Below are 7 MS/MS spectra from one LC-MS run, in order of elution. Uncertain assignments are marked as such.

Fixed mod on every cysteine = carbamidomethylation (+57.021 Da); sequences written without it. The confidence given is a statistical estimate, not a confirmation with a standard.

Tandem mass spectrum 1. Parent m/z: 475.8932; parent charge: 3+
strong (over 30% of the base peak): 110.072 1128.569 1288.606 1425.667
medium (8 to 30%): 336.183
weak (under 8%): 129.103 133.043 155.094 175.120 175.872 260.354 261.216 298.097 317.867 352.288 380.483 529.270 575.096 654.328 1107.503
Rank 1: HCASGIEPNRER
Chance of being right: 90%
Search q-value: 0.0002
Precursor neutral mass: 1424.658 Da
Peak labels:
1425.67 precursor+
1288.61 y11+
1128.57 y10+
110.07 H immonium
336.18 y5++
298.10 b2+
654.33 y5-NH3+
529.27 y9++
175.12 y1+
133.04 C(cam) immonium

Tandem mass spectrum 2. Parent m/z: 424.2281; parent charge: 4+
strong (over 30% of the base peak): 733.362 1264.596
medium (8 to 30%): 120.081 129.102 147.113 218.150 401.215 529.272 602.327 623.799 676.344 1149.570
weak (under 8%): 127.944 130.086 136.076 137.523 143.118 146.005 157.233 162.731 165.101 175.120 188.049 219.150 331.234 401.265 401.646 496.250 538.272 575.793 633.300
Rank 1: ESRYRLGETGDVIAK
Chance of being right: 90%
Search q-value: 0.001
Precursor neutral mass: 1692.883 Da
Peak labels:
1264.60 b11+
218.15 y2+
1149.57 b10+
623.80 b11-H2O++
147.11 y1+
129.10 y1-H2O+
130.09 y1-NH3+
331.23 y3+
496.25 b8++
136.08 Y immonium

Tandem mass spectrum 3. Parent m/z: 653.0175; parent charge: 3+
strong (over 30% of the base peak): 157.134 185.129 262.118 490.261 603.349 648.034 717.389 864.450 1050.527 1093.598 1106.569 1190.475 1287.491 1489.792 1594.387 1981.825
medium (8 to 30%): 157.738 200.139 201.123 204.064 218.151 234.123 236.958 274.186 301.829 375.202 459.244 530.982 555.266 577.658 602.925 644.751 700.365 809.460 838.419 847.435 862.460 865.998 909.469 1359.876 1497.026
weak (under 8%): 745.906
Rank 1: AIMIAHTLGNAFNLSEVR
Chance of being right: 90%
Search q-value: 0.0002
Precursor neutral mass: 1956.031 Da
Peak labels:
717.39 y6+
490.26 y4+
157.13 a2+
864.45 y7+
603.35 y5+
1106.57 y10+
1093.60 b11+
185.13 b2+
847.44 y7-NH3+
700.37 y6-NH3+
274.19 y2+
375.20 internal-FNL
459.24 y8-H2O++

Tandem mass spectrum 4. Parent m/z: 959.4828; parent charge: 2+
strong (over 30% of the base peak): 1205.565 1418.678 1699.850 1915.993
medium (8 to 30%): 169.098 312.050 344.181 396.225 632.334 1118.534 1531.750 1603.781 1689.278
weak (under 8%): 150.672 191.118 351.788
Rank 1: FAPALNVSDEEIATGLDR
Chance of being right: 90%
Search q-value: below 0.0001
Precursor neutral mass: 1916.951 Da
Peak labels:
1205.57 y11+
1699.85 y16+
1418.68 y13+
1531.75 y14+
396.23 internal-PALN
169.10 internal-AP
632.33 y6+
1118.53 y10+
191.12 a2+

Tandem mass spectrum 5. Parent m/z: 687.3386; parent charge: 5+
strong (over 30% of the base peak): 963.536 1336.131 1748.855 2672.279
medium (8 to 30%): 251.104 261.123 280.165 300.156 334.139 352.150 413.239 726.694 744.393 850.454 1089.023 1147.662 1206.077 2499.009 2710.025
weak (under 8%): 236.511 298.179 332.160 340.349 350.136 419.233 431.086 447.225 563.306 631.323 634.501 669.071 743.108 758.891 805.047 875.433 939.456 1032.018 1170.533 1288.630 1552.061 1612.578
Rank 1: SYTLPSLPYAYDALEPHFDKQTMEIHHTK
Chance of being right: 90%
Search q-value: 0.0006
Precursor neutral mass: 3431.657 Da
Peak labels:
1748.86 y14+
1336.13 y22++
352.15 b3+
300.16 internal-DAL
744.39 b7-H2O+
1206.08 y20++
261.12 internal-PY
1089.02 y18++
334.14 b3-H2O+
251.10 b2+
939.46 y15++
447.23 b4-H2O+
332.16 internal-PYA
350.14 internal-AYD

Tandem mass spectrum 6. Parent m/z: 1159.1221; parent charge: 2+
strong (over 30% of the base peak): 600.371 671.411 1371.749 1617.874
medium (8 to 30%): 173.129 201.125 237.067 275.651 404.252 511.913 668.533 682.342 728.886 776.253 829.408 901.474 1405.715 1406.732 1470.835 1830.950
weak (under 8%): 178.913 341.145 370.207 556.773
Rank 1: TVIGDDVFVGSDTQLVAPVTVGK
Chance of being right: 90%
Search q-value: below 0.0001
Precursor neutral mass: 2316.230 Da
Peak labels:
1371.75 y14+
600.37 y6+
671.41 y7+
1617.87 y16+
682.34 b7-H2O+
1470.84 y15+
201.13 b2+
404.25 y4+
829.41 b8-H2O+
173.13 a2+

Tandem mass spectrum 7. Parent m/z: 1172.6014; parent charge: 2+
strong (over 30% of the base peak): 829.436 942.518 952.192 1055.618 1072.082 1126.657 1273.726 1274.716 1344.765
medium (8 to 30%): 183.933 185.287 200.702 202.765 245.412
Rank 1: NTAGLDEDALAFALLPLAAACAR
Chance of being right: 60%
Runners-up: NATGLDEDALAFALLPLAAACAR - 30%
Different peptides fit this precursor.
Precursor neutral mass: 2343.188 Da
Peak labels, assuming the first:
1273.73 y12+
1344.77 y13+
1055.62 y10+
1126.66 y11+

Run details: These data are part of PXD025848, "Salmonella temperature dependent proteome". Species sampled: Salmonella enterica subsp. enterica serovar Typhimurium str. 14028S. The sample: strain: 14028s (NCTC 12023); genotype: wild type; material: whole cell lysate; treatment: growth temperature 20 °C; medium: LB medium. Proteolysis was carried out with trypsin. The instrument in this experiment was Q Exactive.